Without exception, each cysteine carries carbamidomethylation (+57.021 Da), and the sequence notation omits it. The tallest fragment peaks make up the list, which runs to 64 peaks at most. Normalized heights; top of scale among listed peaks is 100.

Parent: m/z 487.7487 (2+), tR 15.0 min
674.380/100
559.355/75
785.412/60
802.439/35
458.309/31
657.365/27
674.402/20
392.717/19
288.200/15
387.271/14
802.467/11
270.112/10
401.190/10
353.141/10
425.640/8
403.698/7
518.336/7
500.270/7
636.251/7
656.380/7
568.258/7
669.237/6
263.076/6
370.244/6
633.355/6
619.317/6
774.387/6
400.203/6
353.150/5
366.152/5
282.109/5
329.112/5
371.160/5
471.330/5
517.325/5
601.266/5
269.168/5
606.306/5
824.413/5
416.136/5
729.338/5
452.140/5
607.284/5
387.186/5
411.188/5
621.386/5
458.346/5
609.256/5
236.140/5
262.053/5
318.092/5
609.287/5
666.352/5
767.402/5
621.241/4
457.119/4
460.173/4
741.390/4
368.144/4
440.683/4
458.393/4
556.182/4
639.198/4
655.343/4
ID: GDQDTAVLR - near certain
Elemental formula: C39H67N13O16 | Mass error: -0.0 ppm | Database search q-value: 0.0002 | Order not shown by the fragments: G1-D2, L8-R9
Peak annotations:
  288.200 y2
  370.244 y3-NH3
  387.186 int(DTAV)
  387.271 y3
  392.717 y7-H2O++
  416.136 b4
  458.309 y4
  559.355 y5
  674.380 y6
  785.412 y7-NH3
  802.439 y7

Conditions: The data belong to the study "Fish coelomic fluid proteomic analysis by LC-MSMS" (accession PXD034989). enzyme=trypsin. The peptides were measured on timsTOF Pro.